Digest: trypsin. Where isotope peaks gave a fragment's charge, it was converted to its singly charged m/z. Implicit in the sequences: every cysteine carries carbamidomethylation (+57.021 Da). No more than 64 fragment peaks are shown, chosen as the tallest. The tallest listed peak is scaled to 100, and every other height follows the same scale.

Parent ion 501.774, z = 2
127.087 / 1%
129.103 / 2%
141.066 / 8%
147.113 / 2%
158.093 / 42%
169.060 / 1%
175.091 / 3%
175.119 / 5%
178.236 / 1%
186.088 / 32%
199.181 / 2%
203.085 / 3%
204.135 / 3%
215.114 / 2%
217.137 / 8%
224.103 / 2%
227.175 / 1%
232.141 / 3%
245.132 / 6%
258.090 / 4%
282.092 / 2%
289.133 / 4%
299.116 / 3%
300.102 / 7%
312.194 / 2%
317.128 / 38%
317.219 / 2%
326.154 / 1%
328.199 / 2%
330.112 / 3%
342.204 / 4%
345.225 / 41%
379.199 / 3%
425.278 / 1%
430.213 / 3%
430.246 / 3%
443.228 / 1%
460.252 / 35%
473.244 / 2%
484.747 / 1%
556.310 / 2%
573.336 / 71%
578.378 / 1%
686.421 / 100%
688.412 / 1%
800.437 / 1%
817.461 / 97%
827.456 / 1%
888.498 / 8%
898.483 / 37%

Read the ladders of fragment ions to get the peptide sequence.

For precursor m/z 501.774 and charge 2+: neutral mass 1001.533 Da.

y ladder, starting at 19.018 for water plus a proton, read from the C-terminus:
y1 175.119: +156.101 = R
y2 232.141: +57.022 = G
y3 345.225: +113.084 = L/I
y4 460.252: +115.027 = D
y5 573.336: +113.084 = L/I
y6 686.421: +113.085 = L/I
y7 817.461: +131.040 = M
y8 888.498: +71.037 = A
Remaining mass between the last y ion and MH+: 114.04 = N

The b series goes from the N-terminus, and its starting value is a proton (1.007):
b2 186.088: +185.081 = possibly A + N, or G + Q
b3 317.128: +131.040 = M
b4 430.213: +113.085 = L/I

NAMLIDLGR matches; calculated mass 1001.533 Da. Note that the steps do not separate L from I.

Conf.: 0.99
Marked peaks:
158.093  a2
169.060  b2-NH3
175.091  AM-CO internal
175.119  y1
186.088  b2
199.181  LI-CO internal
203.085  AM internal
215.114  y2-NH3
217.137  ML-CO internal
227.175  LI internal
232.141  y2
245.132  ML internal
289.133  a3
299.116  b3-H2O
300.102  b3-NH3
317.128  b3
328.199  y3-NH3
342.204  LID internal
345.225  y3
430.213  b4
443.228  y4-NH3
460.252  y4
473.244  MLID internal
556.310  y5-NH3
573.336  y5
686.421  y6
800.437  y7-NH3
817.461  y7
888.498  y8